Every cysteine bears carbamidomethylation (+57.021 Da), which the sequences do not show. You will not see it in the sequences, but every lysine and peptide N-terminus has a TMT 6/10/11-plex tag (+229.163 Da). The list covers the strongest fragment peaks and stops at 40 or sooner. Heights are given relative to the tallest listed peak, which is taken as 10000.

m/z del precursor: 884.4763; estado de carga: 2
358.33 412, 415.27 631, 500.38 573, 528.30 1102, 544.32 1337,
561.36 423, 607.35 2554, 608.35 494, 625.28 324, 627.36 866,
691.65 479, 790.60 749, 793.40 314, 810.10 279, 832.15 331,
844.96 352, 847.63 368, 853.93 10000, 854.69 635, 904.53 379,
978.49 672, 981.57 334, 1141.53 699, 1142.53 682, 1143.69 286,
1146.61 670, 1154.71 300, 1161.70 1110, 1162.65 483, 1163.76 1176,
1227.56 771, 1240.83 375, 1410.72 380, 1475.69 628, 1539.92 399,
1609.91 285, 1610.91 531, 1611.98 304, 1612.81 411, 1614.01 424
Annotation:
607.35 y3
793.40 y5
978.49 y7
1141.53 y8
1410.72 y11
415.27 b2
528.30 b3
627.36 b4
790.60 b5
904.53 b6
1161.70 b9
500.38 a3
608.35 y3 iso1
1162.65 b9 iso1
Rank 1: QGLVYNAADACK
Match confidence: 99%
Molecular formula: C71[13C]8H128N18[15N]2O23S; Calculated monoisotopic mass: 1766.9391 Da; Share of listed intensity explained: 33%; Bonds covered: 8 of 11; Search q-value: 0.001; Protein match: Nucleoside-diphosphate kinase (PCAL00307_LOCUS11872, A0A6S8V2N3); Protein positions: 179-190; Species: Pelagomonas calceolata; Measured neutral mass: 1766.938 Da; Residues whose order the peaks leave open: A8-D9, A10-K12

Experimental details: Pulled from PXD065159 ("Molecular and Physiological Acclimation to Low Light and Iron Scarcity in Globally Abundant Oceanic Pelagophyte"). Biological source: Pelagomonas calceolata. Experimental condition: strain: CCMP1756; material: cells; medium: Aquil synthetic seawater; mixed conditions: iron replete, deplete and resupply at high and low light, day and night, plus pooled reference; fraction: 10. Enzymatic digestion was performed using trypsin. Recorded with CID fragmentation (instrument: LTQ Orbitrap Velos). Fragment masses are of low resolution, good to about 0.5 m/z.